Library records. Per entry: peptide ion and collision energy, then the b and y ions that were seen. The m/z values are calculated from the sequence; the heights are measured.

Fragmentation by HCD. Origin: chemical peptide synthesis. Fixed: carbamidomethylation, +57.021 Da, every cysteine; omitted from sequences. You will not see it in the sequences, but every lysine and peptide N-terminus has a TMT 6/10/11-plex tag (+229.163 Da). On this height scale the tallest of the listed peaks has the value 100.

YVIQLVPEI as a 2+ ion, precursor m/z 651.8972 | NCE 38
132.1019	1	y1
261.1445	6	y2
358.1973	62	y3
393.2336	15	b1
457.2657	1	y4
492.3019	36	b2
605.3860	39	b3
733.4446	100	b4
846.5287	69	b5
945.5970	16	b6

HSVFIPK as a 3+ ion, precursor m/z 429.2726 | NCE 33
227.6342	4	b2^2
237.1679	42	y2^2
277.1684	13	b3^2
350.7026	9	b4^2
367.2291	6	b1
376.2757	21	y1
454.2611	13	b2
473.3285	100	y2
553.3296	30	b3
586.4125	2	y3
700.3979	27	b4
733.4810	1	y4
813.4821	2	b5

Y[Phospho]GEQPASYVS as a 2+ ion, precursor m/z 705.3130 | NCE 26
205.1183	45	y2
368.1816	2	y3
455.2137	9	y4
473.1999	1	b1
623.3035	17	y6
659.2639	7	b3
787.3225	87	b4
884.3752	2	b5
955.4124	100	b6
1042.4445	17	b7
1205.5077	28	b8

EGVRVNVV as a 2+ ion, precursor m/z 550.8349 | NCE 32
118.0863	11	y1
217.1547	24	y2
336.2055	54	b4^2
359.2128	50	b1
385.7397	7	b5^2
416.2343	15	b2
442.7612	70	b6^2
492.2954	100	b7^2
515.3027	41	b3
685.4355	8	y6
742.4570	51	y7

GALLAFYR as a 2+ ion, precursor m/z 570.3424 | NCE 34
175.1190	93	y1
287.1917	14	b1
338.1823	7	y2
358.2288	14	b2
471.3128	36	b3
556.2878	14	y4
584.3969	57	b4
655.4340	100	b5
669.3719	7	y5
782.4559	7	y6
802.5024	64	b6
965.5658	14	b7

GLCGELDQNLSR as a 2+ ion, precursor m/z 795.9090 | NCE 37
175.1190	36	y1
262.1510	7	y2
287.1917	26	b1
375.2350	5	y3
400.2757	21	b2
489.2780	6	y4
560.3064	20	b3
617.3365	100	y5
732.3635	9	y6
746.3704	54	b5
845.4476	15	y7
859.4545	17	b6
974.4814	64	b7
1031.5116	16	y9
1102.5400	11	b8
1191.5422	15	y10
1216.5830	19	b9
1304.6263	5	y11

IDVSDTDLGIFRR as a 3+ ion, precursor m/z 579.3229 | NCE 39
175.1190	46	y1
239.6479	2	y3^2
296.1899	4	y4^2
324.7007	11	y5^2
331.2201	2	y2
343.2543	15	b1
381.2427	100	y6^2
438.7561	3	y7^2
458.2812	70	b2
478.2885	6	y3
489.2800	27	y8^2
546.7935	1	y9^2
557.3496	28	b3
590.3094	2	y10^2
591.3726	2	y4
639.8437	10	y11^2
644.3817	17	b4
648.3940	10	y5
697.3572	4	y12^2
759.4086	45	b5
761.4781	7	y6
781.4248	4	b12^2
860.4563	8	b6
876.5050	2	y7
975.4832	36	b7
1088.5673	1	b8
1145.5887	5	b9
1179.6117	1	y10

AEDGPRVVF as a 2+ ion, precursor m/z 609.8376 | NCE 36
166.0863	2	y1
265.1547	4	y2
301.2073	6	b1
428.2297	25	b6^2
430.2499	10	b2
477.7639	7	b7^2
527.2982	14	b8^2
545.2769	78	b3
602.2983	16	b4
617.3770	4	y5
674.3984	100	y6
699.3511	2	b5
789.4254	7	y7
918.4680	6	y8

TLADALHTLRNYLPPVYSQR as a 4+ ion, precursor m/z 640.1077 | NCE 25
423.7271	100	y7^2
476.2767	4	b7^2
533.6332	33	b12^3
553.2729	8	y4
571.3279	83	b13^3
581.9811	4	y14^3
603.6788	17	b14^3
630.3660	8	b4
643.3549	4	y16^3
652.3413	4	y5
701.4031	8	b5
749.3940	38	y6
799.9462	21	b12^2
803.9387	12	y13^2
814.4872	8	b6
846.4468	58	y7
856.4883	96	b13^2
872.4681	8	y14^2

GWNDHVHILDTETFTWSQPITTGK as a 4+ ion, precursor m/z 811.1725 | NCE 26
376.2757	15	y1
423.2683	45	y6^2
433.2972	28	y2
487.2976	4	y7^2
534.3448	25	y3
538.2672	4	b7^2
583.2916	6	b13^3
594.8092	4	b8^2
632.3143	2	b14^3
635.3926	45	y4
651.3513	6	b9^2
665.9969	11	b15^3
674.3771	2	y10^2
702.3409	6	b4
708.8647	6	b10^2
748.4766	8	y5
757.0341	6	b17^3
759.3885	4	b11^2
768.7406	2	y18^3
799.7202	2	b18^3
823.9099	13	b12^2
845.5294	100	y6
938.4682	6	b6
947.9679	15	b14^2
973.5880	4	y7
998.4918	34	b15^2
1060.6200	6	y8
1091.5314	4	b16^2
1135.0474	6	b17^2
1188.6112	4	b8
1199.0767	17	b18^2